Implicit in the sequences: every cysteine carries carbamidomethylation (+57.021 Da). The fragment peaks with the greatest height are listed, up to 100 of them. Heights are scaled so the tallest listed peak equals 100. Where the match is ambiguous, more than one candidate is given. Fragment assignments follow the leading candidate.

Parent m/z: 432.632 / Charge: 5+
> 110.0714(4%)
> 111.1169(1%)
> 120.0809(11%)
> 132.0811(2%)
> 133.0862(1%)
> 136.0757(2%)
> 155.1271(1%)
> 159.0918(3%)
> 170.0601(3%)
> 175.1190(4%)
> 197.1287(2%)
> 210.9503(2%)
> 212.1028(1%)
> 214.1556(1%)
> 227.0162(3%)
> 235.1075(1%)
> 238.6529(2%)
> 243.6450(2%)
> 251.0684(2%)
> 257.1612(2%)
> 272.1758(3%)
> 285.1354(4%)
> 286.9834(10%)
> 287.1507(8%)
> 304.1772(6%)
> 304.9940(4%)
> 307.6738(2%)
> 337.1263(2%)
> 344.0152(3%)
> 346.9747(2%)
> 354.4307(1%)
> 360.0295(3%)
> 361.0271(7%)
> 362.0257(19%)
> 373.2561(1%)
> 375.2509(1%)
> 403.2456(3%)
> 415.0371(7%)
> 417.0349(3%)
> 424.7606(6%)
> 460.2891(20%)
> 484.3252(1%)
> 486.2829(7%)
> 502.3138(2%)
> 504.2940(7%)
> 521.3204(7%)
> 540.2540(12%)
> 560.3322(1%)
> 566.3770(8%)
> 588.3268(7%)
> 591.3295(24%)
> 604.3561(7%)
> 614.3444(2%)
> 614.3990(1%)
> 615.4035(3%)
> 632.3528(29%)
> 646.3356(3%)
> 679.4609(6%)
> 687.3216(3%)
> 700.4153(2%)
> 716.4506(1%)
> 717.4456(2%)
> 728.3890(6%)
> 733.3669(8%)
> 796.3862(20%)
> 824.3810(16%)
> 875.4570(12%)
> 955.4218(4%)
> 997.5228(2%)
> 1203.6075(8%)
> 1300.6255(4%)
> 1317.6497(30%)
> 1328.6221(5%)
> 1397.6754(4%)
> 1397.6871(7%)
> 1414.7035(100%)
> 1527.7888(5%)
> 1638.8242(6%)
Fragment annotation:
y1	175.1190
y3	373.2561
y4	460.2891
y5	591.3295
y6	728.3890
y7	875.4570
y10	1203.6075
y11	1317.6497
y12	1414.7035
y13	1527.7888
b2	304.1772
b3	403.2456
b4	504.2940
b5	632.3528
y2-NH3	257.1612
y11-NH3	1300.6255
y12-NH3	1397.6754
y14-NH3	1638.8242
y17-H2O^2+	997.5228
b2-NH3	287.1507
b4-H2O	486.2829
b4-H2O^2+	243.6450
b5-H2O	614.3444
b5-H2O^2+	307.6738
a3	375.2509
a5	604.3561
int PN	212.1028
int FH	285.1354
int PNGRD	540.2540
int PNGRDF	687.3216
immonium H	110.0714
immonium F	120.0809
Rank 1: FRVTQLPNGRDFHMSVVR
Probability: 99%
Competing matches: nothing close
Modifications: none
Chemical formula: C95H151N31O25S
Theoretical neutral mass: 2158.1218 Da
Share of listed intensity explained: 63%
Backbone bonds with an ion: 13 of 17
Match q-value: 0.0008
Neutral mass: 2158.124 Da
Order not shown by the fragments: F1-R2, G9-D11

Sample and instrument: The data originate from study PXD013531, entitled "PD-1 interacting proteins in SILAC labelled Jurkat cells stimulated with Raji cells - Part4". Sample from Homo sapiens. Conditions of this sample: strain: Jurkat T cells with heavy-labelled Raji B cells; material: PD-1-OST affinity-purified complexes from cell lysate; extract: Strep-Tactin affinity purification. Proteins were proteolysed with trypsin. Acquired on Orbitrap Fusion Lumos. The software merged each recognised isotope cluster into one peak at charge 1.